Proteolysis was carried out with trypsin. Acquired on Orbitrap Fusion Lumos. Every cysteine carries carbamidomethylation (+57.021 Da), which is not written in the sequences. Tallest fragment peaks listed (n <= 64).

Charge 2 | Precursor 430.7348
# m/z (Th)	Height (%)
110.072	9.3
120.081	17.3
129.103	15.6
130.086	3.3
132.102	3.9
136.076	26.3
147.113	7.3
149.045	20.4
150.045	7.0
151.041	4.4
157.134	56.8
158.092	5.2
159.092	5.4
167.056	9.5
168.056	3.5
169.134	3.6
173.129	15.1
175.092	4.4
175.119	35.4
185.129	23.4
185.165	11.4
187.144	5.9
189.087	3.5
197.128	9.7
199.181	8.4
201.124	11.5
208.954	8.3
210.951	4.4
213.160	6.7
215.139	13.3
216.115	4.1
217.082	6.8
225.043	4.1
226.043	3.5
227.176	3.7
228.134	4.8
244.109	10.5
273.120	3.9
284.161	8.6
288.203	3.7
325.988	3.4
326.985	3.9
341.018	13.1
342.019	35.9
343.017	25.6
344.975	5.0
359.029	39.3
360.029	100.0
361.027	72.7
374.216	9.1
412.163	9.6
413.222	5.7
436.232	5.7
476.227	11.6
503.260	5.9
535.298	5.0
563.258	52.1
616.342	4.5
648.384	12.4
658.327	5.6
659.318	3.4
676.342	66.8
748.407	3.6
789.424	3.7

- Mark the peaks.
  157.134 (a2); 158.092 (y1-NH3); 159.092 (imm. W); 175.119 (y1); 185.129 (b2); 273.120 (y2-NH3); 476.227 (y3); 563.258 (y4); 658.327 (y5-H2O); 659.318 (y5-NH3); 676.342 (y5); 789.424 (y6)

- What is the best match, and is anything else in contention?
  ALLSWDR [high, 99%]

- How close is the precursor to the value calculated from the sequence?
  The calculated m/z is 430.7349, so the error is -0.2 ppm.